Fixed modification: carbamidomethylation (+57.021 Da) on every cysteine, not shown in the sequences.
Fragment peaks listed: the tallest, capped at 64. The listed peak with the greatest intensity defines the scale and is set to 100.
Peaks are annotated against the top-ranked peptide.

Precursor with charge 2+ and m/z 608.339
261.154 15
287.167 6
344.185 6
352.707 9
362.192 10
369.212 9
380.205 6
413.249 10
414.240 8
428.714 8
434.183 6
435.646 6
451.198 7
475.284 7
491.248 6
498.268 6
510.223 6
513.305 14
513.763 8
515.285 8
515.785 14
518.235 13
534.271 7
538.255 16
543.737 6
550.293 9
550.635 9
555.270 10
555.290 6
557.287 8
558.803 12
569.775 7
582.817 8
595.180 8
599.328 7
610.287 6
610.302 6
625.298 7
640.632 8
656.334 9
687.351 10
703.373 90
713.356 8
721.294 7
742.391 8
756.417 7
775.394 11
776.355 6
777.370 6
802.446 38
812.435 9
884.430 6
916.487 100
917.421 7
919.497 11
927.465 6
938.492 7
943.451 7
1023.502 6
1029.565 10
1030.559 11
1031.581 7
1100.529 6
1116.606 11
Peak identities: 261.154: y2+ +NK, 475.284: y4+ +IT, 703.373: y6+ +NN, 802.446: y7+ +V, 916.487: y8+ +N, 1029.565: y9+ +L, 515.285: y9++, 1116.606: y10+ +S, 558.803: y10++, 414.240: b4+, 513.305: b5+ +V, 550.293: y10-NH3++, 938.492: b9-NH3+, 599.328: p-H2O++, 1030.559: y9+ isotope
Best candidate: VSLNVNNITNK
Assignment confidence: high, 99%
Mods: none; Chemical formula: C51H90N16O18; Theoretical neutral mass: 1214.6619 Da; Intensity explained: 47%; Backbone bonds with an ion: 7 of 10; Precursor neutral mass: 1214.663 Da

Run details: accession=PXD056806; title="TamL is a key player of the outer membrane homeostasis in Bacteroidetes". The sample was taken from Flavobacterium johnsoniae. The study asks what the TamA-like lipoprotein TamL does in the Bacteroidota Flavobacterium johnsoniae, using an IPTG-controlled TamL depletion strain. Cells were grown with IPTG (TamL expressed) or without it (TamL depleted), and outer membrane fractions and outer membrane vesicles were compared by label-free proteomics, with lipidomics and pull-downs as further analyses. The sample: medium: CYE medium. enzyme=trypsin. The mass spectrometer used for acquisition was timsTOF Pro.